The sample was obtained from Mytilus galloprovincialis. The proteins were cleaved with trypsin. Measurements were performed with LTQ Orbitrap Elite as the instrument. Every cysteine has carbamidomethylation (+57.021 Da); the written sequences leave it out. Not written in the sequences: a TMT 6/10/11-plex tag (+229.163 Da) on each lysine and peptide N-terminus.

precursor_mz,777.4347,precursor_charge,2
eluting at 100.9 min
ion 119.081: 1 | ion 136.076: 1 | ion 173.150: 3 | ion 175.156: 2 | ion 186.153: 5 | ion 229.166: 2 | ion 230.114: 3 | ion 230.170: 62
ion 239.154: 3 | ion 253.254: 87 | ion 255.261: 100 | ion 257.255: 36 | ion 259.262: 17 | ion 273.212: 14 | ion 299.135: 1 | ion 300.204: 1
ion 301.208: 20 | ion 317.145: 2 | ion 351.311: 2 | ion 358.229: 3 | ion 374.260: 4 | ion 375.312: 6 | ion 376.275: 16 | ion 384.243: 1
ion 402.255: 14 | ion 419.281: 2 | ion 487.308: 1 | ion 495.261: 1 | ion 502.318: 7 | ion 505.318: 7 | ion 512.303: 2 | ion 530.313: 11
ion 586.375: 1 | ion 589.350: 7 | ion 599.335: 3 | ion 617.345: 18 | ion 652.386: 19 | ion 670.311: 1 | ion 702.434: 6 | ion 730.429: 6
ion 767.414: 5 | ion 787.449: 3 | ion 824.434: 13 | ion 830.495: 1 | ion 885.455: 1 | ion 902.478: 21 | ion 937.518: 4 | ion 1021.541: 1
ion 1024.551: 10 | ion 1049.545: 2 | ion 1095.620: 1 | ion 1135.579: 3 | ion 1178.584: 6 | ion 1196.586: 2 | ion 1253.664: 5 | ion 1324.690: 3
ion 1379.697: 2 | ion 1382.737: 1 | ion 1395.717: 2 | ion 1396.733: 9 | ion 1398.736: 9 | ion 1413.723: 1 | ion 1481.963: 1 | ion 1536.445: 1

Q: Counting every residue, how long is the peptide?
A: It has 10 residues.

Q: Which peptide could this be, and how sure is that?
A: ATQSLGDFEK
ID confidence: 0.99

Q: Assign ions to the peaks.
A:
| m/z | ion |
|---|---|
| 230.170 | whole tag |
| 273.212 | a1 |
| 299.135 | int. TQS-H2O |
| 301.208 | b1 |
| 317.145 | int. TQS |
| 374.260 | a2 |
| 376.275 | y1 |
| 384.243 | b2-H2O |
| 402.255 | b2 |
| 487.308 | y2-H2O |
| 502.318 | a3 |
| 505.318 | y2 |
| 512.303 | b3-H2O |
| 530.313 | b3 |
| 589.350 | a4 |
| 599.335 | b4-H2O |
| 617.345 | b4 |
| 652.386 | y3 |
| 702.434 | a5 |
| 730.429 | b5 |
| 767.414 | y4 |
| 787.449 | b6 |
| 824.434 | y5 |
| 885.455 | b7-NH3 |
| 902.478 | b7 |
| 937.518 | y6 |
| 1024.551 | y7 |
| 1049.545 | b8 |
| 1135.579 | y8-NH3 |
| 1178.584 | b9 |
| 1253.664 | y9 |

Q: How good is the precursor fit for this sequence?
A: Taking 777.4324 as the calculated m/z, the error equals +2.9 ppm.

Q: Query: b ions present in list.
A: b1, b2, b3, b4, b5, b6, b7, b8 and b9.

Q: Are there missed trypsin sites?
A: It has none.